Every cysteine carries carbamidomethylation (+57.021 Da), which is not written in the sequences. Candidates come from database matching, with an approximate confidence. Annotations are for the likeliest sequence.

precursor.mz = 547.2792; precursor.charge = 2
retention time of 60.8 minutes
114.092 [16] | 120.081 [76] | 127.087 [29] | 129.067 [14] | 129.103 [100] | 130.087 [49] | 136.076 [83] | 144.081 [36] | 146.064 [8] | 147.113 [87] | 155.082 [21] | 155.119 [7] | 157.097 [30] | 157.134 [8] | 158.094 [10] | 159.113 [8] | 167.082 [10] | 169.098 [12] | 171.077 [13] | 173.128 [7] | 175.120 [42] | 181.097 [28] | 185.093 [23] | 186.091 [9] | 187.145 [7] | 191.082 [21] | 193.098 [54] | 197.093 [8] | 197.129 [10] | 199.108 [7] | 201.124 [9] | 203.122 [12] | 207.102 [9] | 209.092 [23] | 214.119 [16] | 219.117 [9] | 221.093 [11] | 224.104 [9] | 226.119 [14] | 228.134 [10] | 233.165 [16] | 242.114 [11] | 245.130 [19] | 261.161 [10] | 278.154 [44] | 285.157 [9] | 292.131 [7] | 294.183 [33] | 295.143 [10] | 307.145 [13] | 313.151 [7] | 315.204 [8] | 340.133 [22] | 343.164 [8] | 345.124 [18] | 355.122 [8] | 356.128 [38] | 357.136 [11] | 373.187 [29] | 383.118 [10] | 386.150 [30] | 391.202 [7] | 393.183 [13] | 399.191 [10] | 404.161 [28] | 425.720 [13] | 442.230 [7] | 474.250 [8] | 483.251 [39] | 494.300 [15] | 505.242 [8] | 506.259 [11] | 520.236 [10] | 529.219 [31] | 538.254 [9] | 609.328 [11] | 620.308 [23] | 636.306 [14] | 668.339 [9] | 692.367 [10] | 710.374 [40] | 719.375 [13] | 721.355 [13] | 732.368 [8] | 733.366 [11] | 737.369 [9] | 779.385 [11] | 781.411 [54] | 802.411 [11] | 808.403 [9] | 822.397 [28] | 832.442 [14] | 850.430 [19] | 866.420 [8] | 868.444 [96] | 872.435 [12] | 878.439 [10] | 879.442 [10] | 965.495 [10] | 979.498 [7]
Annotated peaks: 120.081 immonium F | 129.067 b2 | 129.103 y1-H2O | 130.087 y1-NH3 | 147.113 y1 | 224.104 int(GPS-H2O) | 226.119 b3 | 242.114 int(GPS) | 285.157 a4 | 294.183 y2 | 295.143 b4-H2O | 313.151 b4 | 425.720 y8-H2O(2+) | 474.250 y9-H2O(2+) | 483.251 y9(2+) | 494.300 y4 | 609.328 y5 | 692.367 y6-H2O | 710.374 y6 | 781.411 y7 | 850.430 y8-H2O | 868.444 y8 | 965.495 y9
Proposed sequence: AGPSATDSLFK (0.99)
Error: -1.2 ppm
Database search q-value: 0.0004
Source protein: RanBD1 domain-containing protein (A0A8R2C717)
Position in protein: 156-166
Observed mass: 1092.544 Da
Residues whose order the peaks leave open: A1-G2, S8-L9

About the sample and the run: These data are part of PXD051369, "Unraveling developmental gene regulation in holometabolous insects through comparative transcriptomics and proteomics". The sample was taken from Bombyx mori. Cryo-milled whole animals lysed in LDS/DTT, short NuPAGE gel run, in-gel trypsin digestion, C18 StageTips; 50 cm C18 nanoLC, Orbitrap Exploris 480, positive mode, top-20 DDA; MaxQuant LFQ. The sample: material: whole animal; time: pupa, day 3 post-pupation; stage: pupa. Protease: trypsin. MS instrument: Orbitrap Exploris 480 | fragmentation: HCD.